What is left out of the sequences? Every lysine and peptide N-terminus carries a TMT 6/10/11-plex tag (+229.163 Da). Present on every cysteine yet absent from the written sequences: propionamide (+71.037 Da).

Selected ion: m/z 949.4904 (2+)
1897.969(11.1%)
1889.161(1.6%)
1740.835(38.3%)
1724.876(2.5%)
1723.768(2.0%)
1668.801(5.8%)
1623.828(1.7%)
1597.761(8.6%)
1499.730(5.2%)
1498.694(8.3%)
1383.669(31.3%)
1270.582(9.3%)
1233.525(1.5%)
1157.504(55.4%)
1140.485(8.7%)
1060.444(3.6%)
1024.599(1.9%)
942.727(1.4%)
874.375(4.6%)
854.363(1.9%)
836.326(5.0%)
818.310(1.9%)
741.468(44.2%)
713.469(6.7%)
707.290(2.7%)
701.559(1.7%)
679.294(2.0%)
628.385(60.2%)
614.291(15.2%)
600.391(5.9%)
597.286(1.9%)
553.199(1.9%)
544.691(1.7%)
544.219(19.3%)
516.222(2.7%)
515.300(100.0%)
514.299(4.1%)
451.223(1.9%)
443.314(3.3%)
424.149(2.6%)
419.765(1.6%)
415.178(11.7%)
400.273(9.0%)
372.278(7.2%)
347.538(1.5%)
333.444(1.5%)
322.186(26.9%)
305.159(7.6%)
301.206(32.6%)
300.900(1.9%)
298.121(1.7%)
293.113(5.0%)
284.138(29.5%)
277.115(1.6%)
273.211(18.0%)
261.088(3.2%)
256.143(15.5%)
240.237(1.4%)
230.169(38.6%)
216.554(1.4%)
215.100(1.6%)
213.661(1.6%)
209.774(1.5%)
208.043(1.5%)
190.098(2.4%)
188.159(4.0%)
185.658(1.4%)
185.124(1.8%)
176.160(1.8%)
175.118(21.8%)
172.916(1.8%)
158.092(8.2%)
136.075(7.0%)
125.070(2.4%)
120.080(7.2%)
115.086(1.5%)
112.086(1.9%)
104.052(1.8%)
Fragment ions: 175.118 -> y1 +R | 322.186 -> y2 +F | 451.223 -> y3 +E | 614.291 -> y4 +Y | 874.375 -> y6 +ME | 1060.444 -> y7 +W | 1157.504 -> y8 +P | 1270.582 -> y9 +I | 1383.669 -> y10 +L | 1498.694 -> y11 +D | 1597.761 -> y12 +V | 301.206 -> b1 +A | 400.273 -> b2 +V | 515.300 -> b3 +D | 628.385 -> b4 +L | 741.468 -> b5 +I | 1024.599 -> b7 +PW | 158.092 -> y1-NH3 | 305.159 -> y2-NH3 | 1140.485 -> y8-NH3 | 273.211 -> a1 | 372.278 -> a2 | 600.391 -> a4 | 713.469 -> a5 | 1897.969 -> prec | 215.100 -> int. VD | 256.143 -> int. PW-CO | 261.088 -> int. ME | 277.115 -> int. EF | 284.138 -> int. PW | 293.113 -> int. EY | 415.178 -> int. PWM | 424.149 -> int. MEY | 544.219 -> int. PWME | 836.326 -> int. PWMEYE | 104.052 -> Imm-M | 112.086 -> Imm-R-NH3 | 120.080 -> Imm-F | 136.075 -> Imm-Y | 230.169 -> cleaved tag
Best match: AVDLIPWMEYEFR (0.99)
Elemental formula: C87[13C]4H133N18[15N]O23S; Calculated monoisotopic mass: 1896.9647 Da; Mass error: +0.8 ppm; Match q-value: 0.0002; Protein: Contactin-1 (Cntn1, P12960); Precursor neutral mass: 1896.966 Da; Stretches of unproven order: M8-E9

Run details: Organism: Mus musculus. Experimental condition: material: brain myelin; mixed conditions: wild type and FA2H knockout at 6, 13 and 17 months. The proteins underwent trypsin digestion. The peptides were measured on LTQ Orbitrap Velos. Charge deconvolution was applied to those fragments whose charge was readable.